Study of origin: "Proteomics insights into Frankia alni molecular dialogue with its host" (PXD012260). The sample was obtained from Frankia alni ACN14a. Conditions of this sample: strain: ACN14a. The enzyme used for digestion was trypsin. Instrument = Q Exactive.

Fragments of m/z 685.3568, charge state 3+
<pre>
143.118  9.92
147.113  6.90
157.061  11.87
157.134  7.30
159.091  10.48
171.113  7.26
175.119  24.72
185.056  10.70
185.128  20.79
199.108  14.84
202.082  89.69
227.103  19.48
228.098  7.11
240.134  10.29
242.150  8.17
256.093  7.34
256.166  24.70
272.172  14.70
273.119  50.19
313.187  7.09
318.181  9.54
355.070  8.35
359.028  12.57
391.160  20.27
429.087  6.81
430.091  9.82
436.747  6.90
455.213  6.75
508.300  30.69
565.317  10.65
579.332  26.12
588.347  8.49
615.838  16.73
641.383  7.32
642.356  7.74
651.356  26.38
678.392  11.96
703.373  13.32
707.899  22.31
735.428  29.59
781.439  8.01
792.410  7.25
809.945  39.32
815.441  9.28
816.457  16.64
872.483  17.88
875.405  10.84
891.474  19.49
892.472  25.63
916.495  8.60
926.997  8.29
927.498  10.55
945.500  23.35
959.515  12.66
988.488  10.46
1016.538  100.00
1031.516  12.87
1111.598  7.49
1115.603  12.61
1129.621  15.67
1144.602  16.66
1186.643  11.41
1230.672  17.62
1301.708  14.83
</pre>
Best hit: SNAYGFLATLGSHGVAPHVR
Reliability: very high
Modifications: none; Molecular formula: C92H140N28O26; Calculated monoisotopic mass: 2053.0494 Da; Protein: Uncharacterized stress protein (FRAAL4828, Q0RGB9); Protein positions: 28-47; Species: Frankia alni; Precursor neutral mass: 2053.049 Da; Residues the ladder does not order: S1-N2, G14-V15, P17-V19
Interpreted peaks: 143.12 int LG-CO, 157.13 int LA-CO, 171.11 int LG, 175.12 y1, 185.06 b2-NH3, 185.13 int LA, 202.08 b2, 256.09 b3-NH3, 273.12 b3, 318.18 int GFL, 436.75 y8++, 508.30 y4, 565.32 y11++, 579.33 y5, 615.84 y12++, 642.36 y13-H2O++, 651.36 y13++, 707.90 y14++, 735.43 y7, 781.44 y15++, 809.95 y16++, 872.48 y8, 891.47 y17++, 927.00 y18++, 927.50 y18++ M+1, 959.52 y9, 1016.54 y10, 1129.62 y11, 1230.67 y12, 1301.71 y13